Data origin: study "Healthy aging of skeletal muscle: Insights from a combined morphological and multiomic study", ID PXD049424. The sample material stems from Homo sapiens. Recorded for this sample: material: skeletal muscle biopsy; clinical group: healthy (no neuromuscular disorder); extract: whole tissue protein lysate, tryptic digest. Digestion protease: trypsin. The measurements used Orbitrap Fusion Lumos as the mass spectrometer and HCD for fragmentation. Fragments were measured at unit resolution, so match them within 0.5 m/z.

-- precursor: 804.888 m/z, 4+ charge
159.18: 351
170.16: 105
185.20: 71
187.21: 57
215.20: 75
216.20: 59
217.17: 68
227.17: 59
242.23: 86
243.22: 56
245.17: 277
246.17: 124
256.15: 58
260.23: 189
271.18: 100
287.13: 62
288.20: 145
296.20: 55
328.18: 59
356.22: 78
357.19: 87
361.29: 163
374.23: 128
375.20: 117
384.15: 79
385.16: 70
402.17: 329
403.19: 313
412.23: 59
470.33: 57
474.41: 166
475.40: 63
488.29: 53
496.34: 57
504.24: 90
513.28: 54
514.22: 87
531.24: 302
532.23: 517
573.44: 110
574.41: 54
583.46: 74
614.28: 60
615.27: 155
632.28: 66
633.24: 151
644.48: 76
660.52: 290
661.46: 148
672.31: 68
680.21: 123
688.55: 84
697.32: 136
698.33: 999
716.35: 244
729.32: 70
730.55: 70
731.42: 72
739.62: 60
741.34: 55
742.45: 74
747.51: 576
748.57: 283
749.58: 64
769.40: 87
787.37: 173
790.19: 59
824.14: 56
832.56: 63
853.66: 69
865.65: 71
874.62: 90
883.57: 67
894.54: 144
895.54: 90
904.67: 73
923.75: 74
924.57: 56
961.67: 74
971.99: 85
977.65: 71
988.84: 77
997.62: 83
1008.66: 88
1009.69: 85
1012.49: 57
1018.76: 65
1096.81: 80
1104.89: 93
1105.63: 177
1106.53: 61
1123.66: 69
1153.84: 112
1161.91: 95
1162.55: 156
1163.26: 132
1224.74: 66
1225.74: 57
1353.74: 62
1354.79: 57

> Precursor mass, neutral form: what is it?
With 1.00728 as the proton mass, (m/z − 1.00728) × 4 = 3215.523 Da.

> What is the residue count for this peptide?
Length: 28 residues.

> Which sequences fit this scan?
WTTDGSEIKTDEHYTVETDNFSSVLTIK, 98%

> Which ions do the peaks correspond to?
{"W immonium": 159.18, "y2-H2O": 242.23, "y2": 260.23, "b2": 288.20, "y3": 361.29, "y7++": 374.23, "y4": 474.41, "y4 isotope": 475.40, "b4": 504.24, "y5": 573.44, "y5 isotope": 574.41, "y6": 660.52, "y6 isotope": 661.46, "y7": 747.51, "y7 isotope": 748.57, "b14++": 832.56, "y8": 894.54, "y8 isotope": 895.54, "y9": 1008.66, "b19++": 1104.89, "y10": 1123.66, "b20++": 1161.91, "y11": 1224.74, "y11 isotope": 1225.74, "y12": 1353.74, "y12 isotope": 1354.79}